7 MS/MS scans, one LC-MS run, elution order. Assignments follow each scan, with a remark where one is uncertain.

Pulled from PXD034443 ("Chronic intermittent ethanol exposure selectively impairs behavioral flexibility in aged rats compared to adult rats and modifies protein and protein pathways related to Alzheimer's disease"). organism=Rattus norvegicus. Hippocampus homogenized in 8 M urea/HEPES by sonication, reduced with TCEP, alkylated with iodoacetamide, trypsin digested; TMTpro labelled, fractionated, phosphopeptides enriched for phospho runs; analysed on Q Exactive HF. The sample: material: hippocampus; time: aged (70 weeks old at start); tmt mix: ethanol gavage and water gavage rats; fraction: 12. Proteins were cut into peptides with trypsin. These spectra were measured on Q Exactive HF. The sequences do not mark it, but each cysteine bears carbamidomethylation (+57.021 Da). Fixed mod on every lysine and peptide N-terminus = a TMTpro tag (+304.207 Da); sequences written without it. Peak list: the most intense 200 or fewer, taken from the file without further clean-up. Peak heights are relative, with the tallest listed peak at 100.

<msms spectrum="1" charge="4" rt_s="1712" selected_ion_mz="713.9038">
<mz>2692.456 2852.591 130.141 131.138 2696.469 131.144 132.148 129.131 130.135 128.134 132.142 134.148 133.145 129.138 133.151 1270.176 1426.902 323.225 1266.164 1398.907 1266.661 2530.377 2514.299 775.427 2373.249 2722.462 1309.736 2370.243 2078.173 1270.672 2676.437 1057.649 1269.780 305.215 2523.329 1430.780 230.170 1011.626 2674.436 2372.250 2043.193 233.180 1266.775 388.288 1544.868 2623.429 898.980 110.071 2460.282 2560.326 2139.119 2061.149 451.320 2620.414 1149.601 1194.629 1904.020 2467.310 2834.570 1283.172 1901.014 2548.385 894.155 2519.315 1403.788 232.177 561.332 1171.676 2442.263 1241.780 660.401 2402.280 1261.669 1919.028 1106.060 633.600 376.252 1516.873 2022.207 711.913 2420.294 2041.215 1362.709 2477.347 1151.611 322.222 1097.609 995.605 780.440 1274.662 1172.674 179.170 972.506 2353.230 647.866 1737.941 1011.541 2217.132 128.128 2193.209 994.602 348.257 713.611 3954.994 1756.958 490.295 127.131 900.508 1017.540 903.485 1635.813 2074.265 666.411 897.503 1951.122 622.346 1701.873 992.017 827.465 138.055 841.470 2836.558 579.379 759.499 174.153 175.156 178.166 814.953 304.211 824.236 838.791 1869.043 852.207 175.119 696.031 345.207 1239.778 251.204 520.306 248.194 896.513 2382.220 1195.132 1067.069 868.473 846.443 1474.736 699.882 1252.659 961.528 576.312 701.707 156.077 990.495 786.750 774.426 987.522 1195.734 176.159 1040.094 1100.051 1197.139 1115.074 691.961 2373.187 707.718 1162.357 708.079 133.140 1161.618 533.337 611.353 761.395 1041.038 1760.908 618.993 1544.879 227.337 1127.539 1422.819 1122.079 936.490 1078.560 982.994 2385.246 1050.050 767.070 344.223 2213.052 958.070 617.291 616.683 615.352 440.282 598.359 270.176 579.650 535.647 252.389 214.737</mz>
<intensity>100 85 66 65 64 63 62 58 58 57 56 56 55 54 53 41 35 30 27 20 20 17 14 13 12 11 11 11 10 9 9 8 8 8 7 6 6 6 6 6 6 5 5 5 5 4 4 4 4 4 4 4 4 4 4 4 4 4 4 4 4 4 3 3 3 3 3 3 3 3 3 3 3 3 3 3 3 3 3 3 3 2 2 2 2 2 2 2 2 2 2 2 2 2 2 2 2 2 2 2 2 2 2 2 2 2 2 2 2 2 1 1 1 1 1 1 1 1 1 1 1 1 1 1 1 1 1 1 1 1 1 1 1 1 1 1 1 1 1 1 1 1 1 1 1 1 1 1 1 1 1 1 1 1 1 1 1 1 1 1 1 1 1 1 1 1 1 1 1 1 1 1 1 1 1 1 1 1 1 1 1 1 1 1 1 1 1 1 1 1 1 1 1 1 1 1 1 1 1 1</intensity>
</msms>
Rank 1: unknown

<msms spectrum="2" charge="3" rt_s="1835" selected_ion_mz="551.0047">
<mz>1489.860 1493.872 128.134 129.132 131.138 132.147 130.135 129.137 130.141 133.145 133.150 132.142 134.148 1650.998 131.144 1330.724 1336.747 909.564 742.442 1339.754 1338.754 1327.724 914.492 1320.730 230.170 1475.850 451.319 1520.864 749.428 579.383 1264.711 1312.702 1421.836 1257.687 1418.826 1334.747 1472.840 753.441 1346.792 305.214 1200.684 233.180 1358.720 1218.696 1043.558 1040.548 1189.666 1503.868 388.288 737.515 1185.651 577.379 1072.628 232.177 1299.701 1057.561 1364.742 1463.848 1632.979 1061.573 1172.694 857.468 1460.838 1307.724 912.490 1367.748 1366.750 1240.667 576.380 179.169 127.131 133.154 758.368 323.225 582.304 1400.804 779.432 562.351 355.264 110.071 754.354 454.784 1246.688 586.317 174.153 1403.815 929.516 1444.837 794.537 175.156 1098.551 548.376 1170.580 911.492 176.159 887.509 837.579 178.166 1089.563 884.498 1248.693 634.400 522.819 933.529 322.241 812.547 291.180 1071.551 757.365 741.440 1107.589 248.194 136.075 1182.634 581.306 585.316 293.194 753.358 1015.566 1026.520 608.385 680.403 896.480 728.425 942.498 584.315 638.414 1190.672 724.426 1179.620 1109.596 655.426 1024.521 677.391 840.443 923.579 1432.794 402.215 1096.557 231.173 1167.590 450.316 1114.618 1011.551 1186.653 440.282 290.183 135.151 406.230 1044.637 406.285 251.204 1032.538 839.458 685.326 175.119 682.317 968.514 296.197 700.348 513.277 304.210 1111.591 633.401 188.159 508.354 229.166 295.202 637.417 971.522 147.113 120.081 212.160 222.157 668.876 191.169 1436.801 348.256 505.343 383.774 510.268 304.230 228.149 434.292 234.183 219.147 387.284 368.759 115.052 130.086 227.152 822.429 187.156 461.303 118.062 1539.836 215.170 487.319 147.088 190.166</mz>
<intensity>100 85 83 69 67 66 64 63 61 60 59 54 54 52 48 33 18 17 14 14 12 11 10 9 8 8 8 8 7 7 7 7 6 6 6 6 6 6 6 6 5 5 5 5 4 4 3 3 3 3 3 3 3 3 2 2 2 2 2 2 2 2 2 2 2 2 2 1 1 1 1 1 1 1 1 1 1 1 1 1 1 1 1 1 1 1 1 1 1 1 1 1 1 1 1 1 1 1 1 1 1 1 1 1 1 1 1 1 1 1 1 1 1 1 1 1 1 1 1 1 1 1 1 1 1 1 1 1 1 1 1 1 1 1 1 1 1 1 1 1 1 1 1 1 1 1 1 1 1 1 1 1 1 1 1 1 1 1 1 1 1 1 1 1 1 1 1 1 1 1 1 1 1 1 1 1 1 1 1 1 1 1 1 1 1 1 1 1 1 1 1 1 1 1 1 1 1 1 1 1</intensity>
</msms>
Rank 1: KGYAGDK
Certainty: 25%
Not ruled out: none of these 75%
What each peak is: 451.319 (y1), 857.468 (y5), 914.492 (y6), 737.515 (b1), 794.537 (b2), 1200.684 (b6), 434.292 (y1-17), 839.458 (y5-18), 840.443 (y5-17), 896.480 (y6-18), 1172.694 (a6), 1650.998 (precursor), 136.075 (imm. Y), 305.214 (intact tag), 127.131 (reporter ion), 128.134 (reporter ion), 129.132 (reporter ion), 129.137 (reporter ion), 130.135 (reporter ion), 130.141 (reporter ion), 131.138 (reporter ion), 131.144 (reporter ion), 132.142 (reporter ion), 132.147 (reporter ion), 133.145 (reporter ion), 133.150 (reporter ion), 133.154 (reporter ion), 134.148 (reporter ion), 135.151 (reporter ion)

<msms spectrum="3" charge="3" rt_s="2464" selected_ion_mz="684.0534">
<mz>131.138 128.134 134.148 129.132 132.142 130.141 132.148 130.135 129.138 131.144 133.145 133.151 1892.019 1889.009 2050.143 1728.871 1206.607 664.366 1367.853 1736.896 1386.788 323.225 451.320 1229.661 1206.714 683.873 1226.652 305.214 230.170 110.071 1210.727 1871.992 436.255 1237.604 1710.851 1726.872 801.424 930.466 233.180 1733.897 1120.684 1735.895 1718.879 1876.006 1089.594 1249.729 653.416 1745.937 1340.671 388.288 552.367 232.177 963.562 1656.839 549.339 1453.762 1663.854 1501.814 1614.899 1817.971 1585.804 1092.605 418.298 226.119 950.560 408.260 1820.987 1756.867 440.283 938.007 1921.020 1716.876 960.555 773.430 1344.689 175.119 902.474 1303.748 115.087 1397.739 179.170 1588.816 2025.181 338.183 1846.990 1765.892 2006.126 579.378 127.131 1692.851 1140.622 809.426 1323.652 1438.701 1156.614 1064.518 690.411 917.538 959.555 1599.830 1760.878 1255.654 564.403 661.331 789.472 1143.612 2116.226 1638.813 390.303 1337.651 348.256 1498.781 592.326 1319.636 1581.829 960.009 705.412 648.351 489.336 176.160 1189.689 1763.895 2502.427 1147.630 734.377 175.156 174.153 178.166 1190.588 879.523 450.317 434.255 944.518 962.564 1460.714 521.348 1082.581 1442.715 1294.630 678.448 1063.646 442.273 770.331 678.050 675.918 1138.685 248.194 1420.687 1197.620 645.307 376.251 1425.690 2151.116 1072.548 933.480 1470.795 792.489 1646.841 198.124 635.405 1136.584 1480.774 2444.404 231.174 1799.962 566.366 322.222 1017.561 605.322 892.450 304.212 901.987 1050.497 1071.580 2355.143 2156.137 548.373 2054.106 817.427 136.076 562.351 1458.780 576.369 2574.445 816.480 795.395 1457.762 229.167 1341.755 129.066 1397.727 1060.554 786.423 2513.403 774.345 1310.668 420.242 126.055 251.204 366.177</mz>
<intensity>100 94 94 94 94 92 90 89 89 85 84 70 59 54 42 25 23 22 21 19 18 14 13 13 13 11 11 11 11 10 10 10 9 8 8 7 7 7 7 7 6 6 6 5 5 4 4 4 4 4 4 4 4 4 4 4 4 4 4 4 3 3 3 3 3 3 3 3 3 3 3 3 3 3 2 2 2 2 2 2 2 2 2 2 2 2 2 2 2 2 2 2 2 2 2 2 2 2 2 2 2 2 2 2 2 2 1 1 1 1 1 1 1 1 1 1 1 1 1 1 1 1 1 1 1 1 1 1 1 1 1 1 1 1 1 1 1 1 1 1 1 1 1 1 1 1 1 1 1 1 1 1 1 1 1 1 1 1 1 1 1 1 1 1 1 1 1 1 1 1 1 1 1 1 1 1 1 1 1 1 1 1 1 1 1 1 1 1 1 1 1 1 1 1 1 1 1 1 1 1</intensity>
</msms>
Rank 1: unassigned

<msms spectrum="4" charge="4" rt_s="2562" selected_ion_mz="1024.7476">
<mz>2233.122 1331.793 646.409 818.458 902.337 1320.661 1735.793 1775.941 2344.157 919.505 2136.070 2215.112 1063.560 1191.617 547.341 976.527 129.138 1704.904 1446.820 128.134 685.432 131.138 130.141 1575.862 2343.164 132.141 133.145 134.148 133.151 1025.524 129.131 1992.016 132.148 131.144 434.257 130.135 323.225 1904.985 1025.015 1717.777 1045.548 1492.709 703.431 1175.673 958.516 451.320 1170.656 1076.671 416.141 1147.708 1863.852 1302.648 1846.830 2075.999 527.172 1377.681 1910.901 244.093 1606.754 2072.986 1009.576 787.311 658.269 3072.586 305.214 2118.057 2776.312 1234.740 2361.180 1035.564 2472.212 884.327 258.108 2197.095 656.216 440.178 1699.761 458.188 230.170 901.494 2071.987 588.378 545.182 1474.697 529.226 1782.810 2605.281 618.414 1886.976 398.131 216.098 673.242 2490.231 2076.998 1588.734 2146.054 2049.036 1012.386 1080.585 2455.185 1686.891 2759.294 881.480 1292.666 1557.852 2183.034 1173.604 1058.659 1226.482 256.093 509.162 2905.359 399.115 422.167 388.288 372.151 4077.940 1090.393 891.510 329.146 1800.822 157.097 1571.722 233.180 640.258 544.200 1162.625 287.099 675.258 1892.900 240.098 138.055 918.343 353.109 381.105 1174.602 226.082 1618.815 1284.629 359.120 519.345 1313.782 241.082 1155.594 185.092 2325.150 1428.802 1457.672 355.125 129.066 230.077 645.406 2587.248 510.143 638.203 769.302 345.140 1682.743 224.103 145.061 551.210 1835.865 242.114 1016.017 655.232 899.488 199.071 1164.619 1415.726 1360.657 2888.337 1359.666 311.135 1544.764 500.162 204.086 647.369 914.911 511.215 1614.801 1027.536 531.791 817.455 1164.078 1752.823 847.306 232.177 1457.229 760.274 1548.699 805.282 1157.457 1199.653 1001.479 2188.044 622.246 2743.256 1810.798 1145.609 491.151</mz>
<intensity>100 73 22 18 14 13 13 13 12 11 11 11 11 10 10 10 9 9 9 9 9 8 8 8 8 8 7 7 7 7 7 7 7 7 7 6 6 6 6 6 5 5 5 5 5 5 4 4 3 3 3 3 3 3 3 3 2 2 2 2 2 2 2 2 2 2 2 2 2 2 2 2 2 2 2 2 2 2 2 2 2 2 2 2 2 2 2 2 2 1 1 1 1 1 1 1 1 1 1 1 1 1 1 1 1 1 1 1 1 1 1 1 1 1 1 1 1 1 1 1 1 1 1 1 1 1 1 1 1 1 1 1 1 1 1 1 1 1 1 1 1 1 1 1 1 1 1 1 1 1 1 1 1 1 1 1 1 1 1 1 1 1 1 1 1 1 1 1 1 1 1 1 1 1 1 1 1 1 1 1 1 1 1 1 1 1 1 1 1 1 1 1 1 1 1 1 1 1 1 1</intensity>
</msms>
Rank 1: unknown

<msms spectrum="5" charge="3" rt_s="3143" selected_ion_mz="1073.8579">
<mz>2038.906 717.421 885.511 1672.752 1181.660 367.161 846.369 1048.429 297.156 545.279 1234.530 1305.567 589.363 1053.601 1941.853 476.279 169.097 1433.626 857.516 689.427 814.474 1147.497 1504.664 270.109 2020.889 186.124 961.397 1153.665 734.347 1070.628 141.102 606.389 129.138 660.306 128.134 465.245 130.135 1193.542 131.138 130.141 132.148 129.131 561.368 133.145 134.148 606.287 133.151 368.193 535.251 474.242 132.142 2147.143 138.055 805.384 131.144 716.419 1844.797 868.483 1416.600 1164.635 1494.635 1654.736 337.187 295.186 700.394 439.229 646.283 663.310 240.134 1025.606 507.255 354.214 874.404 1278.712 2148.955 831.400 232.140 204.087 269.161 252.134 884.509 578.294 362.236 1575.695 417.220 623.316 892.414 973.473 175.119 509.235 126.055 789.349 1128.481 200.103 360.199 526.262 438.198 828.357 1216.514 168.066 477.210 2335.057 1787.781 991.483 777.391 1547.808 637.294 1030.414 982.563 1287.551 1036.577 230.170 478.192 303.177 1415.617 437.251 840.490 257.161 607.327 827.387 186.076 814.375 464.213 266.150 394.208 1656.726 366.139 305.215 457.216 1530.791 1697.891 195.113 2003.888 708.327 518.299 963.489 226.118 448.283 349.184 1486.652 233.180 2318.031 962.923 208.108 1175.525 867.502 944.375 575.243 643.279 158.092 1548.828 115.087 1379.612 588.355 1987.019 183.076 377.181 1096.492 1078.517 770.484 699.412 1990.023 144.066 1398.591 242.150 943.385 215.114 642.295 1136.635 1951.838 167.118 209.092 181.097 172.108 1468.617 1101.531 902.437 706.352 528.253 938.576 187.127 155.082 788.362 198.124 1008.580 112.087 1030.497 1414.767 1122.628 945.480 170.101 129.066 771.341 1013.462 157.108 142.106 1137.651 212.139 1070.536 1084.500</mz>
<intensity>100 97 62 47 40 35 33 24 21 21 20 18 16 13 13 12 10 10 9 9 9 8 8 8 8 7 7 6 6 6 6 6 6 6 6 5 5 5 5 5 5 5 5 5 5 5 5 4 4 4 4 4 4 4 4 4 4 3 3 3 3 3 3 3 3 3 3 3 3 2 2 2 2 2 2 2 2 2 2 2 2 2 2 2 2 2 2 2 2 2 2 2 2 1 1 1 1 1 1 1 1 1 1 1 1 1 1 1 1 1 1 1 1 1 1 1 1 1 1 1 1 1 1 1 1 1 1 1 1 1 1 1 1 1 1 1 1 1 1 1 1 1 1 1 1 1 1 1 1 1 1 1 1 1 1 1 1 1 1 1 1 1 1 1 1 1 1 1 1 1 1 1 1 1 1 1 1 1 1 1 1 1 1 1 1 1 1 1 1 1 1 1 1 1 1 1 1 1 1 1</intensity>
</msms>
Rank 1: no peptide assigned

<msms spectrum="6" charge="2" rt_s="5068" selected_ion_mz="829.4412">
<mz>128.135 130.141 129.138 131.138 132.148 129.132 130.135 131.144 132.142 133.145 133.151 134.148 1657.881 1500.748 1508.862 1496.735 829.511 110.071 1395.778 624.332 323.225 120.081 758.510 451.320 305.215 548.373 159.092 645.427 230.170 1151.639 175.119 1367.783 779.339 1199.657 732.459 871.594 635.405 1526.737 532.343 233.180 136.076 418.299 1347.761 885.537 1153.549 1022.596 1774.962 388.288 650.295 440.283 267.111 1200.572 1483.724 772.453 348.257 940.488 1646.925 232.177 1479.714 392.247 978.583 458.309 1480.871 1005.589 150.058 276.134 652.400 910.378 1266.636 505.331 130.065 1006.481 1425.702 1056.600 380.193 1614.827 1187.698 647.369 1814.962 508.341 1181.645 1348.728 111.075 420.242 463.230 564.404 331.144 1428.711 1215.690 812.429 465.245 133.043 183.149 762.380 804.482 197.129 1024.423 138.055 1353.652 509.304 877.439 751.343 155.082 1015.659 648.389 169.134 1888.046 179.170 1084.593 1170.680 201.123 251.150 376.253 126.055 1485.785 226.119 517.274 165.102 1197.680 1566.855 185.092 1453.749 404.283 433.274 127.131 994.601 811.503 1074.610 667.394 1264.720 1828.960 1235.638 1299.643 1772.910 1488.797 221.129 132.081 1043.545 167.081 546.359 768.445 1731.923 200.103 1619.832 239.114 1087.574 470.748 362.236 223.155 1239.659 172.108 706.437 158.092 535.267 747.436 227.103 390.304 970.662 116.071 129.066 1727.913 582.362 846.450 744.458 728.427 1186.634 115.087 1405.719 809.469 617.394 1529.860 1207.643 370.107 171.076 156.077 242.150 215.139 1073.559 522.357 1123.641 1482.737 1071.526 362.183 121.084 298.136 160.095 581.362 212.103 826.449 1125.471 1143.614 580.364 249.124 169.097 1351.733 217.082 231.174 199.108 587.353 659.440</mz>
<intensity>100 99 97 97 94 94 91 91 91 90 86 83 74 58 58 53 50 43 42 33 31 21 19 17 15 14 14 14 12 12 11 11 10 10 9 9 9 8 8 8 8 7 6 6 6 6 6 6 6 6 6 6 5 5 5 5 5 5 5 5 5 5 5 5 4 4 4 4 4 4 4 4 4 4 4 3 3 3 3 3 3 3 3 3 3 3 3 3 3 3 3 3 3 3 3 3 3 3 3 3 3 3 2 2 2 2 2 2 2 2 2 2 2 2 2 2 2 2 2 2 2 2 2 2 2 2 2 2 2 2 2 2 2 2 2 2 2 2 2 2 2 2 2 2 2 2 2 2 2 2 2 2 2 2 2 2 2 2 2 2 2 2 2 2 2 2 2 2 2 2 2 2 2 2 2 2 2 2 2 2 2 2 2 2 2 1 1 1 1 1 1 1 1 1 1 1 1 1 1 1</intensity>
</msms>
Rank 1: SIFCQMEVLAR
Certainty: 80%
Not ruled out: none of these 20%
What each peak is: 175.119 (y1), 458.309 (y4), 587.353 (y5), 846.450 (y7), 1006.481 (y8), 1153.549 (y9), 1266.636 (y10), 392.247 (b1), 505.331 (b2), 652.400 (b3), 812.429 (b4), 940.488 (b5), 1071.526 (b6), 1200.572 (b7), 1299.643 (b8), 158.092 (y1-17), 1657.881 (precursor), 120.081 (imm. F), 133.043 (imm. C(cam)), 305.215 (intact tag), 127.131 (reporter ion), 128.135 (reporter ion), 129.132 (reporter ion), 129.138 (reporter ion), 130.135 (reporter ion), 130.141 (reporter ion), 131.138 (reporter ion), 131.144 (reporter ion), 132.142 (reporter ion), 132.148 (reporter ion), 133.145 (reporter ion), 133.151 (reporter ion), 134.148 (reporter ion), 121.084 (imm. F M+1)

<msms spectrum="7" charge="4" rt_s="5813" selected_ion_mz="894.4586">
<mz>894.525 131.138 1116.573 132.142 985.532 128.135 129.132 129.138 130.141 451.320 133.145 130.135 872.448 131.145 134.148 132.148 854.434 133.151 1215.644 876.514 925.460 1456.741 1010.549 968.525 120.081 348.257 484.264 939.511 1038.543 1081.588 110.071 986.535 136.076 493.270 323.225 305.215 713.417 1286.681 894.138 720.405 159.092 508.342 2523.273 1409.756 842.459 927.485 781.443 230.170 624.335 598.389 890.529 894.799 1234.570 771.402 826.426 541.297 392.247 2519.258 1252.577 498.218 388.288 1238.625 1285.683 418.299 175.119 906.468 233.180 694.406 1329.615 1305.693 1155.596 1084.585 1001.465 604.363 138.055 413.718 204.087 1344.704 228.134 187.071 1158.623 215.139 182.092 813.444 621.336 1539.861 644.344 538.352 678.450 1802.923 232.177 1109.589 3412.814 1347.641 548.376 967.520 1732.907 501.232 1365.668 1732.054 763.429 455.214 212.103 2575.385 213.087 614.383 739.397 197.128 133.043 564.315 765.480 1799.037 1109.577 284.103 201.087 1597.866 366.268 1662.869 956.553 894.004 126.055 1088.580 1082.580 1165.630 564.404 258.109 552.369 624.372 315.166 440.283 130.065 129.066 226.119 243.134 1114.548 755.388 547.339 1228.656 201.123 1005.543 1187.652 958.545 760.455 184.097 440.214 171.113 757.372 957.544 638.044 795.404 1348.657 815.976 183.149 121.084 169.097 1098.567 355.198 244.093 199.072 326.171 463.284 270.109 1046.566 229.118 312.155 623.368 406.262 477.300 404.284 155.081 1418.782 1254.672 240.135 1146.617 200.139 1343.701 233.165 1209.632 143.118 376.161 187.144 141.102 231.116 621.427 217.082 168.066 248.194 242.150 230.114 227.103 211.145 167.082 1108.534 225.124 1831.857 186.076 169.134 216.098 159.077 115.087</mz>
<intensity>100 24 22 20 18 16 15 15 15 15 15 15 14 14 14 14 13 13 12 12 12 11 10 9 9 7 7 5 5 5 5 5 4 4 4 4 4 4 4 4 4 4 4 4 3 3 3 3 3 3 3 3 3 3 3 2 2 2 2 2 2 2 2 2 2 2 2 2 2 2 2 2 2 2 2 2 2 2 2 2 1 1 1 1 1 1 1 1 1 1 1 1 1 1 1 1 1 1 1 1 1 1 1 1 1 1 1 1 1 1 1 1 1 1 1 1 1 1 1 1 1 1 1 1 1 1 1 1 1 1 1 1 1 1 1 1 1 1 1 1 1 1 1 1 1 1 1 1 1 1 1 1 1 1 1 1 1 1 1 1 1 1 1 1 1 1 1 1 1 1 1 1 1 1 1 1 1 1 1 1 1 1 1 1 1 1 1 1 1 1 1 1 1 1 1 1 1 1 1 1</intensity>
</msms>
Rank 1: none found